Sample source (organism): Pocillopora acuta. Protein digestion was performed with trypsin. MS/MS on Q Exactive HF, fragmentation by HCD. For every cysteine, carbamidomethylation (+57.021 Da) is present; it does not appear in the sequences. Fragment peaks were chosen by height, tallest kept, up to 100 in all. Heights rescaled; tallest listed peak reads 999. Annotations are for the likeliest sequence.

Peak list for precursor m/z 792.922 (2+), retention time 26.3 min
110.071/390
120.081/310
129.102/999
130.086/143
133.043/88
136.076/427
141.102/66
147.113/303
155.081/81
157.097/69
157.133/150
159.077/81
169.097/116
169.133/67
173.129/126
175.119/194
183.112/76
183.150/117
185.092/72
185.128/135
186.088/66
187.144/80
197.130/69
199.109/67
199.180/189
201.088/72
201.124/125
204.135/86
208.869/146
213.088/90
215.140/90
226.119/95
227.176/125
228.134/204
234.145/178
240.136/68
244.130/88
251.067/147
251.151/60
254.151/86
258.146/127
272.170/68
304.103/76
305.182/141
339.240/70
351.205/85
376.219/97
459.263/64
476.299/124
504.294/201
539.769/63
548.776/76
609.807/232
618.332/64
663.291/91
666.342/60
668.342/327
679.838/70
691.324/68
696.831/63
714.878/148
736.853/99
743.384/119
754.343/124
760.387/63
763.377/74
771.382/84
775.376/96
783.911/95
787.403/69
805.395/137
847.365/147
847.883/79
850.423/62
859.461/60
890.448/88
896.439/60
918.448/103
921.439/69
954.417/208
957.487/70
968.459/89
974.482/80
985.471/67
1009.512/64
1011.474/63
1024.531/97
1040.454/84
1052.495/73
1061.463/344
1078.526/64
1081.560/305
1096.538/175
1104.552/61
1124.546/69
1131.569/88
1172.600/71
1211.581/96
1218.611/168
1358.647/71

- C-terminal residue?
  It is lysine (K).

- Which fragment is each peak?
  [(147.113, "y1 +K"), (234.145, "y2 +S"), (305.182, "y3 +A"), (376.219, "y4 +A"), (1024.531, "y10"), (1081.560, "y11 +G"), (1218.611, "y12 +H"), (609.807, "y12^2"), (714.878, "y14^2 +PL"), (743.384, "y15^2 +G"), (157.097, "b2 +VG"), (254.151, "b3 +P"), (504.294, "b5 +LH"), (618.332, "b7 +GG"), (1009.512, "b10 +VEY"), (1096.538, "b11 +S"), (548.776, "b11^2"), (130.086, "y1-NH3"), (850.423, "y8-H2O"), (1078.526, "b11-H2O"), (539.769, "b11-H2O^2"), (129.102, "a2"), (476.299, "a5"), (783.911, "precursor-H2O^2"), (110.071, "immonium H"), (136.076, "immonium Y")]

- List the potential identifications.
  VGPLHGGVEYSLAASK
Estimated confidence: near certain, 99%